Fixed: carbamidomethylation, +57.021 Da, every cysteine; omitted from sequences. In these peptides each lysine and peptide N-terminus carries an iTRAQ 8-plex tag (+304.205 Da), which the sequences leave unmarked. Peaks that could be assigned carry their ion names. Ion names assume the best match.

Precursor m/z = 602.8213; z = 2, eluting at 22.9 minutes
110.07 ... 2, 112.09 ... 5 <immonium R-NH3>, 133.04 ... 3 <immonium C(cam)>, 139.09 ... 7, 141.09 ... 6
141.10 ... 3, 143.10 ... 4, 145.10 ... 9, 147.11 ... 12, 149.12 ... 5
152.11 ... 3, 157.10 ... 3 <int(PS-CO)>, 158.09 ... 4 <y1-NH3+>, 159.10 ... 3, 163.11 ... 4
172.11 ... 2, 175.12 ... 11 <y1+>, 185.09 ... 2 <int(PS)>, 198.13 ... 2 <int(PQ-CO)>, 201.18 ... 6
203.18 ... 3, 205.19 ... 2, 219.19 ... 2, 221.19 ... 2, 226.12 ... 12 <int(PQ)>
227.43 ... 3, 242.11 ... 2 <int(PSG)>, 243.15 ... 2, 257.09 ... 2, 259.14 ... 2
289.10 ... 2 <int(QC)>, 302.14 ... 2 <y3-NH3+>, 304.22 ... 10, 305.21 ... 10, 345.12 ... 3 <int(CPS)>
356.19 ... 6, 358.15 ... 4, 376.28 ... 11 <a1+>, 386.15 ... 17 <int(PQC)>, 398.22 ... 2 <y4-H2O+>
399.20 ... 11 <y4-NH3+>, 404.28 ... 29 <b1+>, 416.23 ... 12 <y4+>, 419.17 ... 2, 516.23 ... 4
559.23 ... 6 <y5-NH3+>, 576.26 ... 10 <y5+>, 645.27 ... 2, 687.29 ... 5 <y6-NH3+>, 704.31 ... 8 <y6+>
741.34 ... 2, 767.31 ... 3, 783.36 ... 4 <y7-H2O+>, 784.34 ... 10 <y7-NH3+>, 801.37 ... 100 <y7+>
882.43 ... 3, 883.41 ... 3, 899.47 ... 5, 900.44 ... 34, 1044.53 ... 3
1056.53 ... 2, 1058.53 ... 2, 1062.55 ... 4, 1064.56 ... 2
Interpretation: VPQCPSGR [99%]
Modifications: only the fixed ones
Molecular formula: C43[13C]7H85N16[15N]O15S
Theoretical neutral mass: 1203.6337 Da
Error: -4.7 ppm
Cleavages seen: 5 of 7
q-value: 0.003
Measured neutral mass: 1203.628 Da
Order not shown by the fragments: P5-G7

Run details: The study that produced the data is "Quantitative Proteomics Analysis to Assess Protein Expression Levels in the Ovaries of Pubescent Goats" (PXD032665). Sample organism: Capra hircus. The sample: strain: Anhui white goat; material: ovary; itraq mix: prepubertal and pubertal ovaries. The proteins underwent trypsin digestion. Instrument used: Q Exactive HF.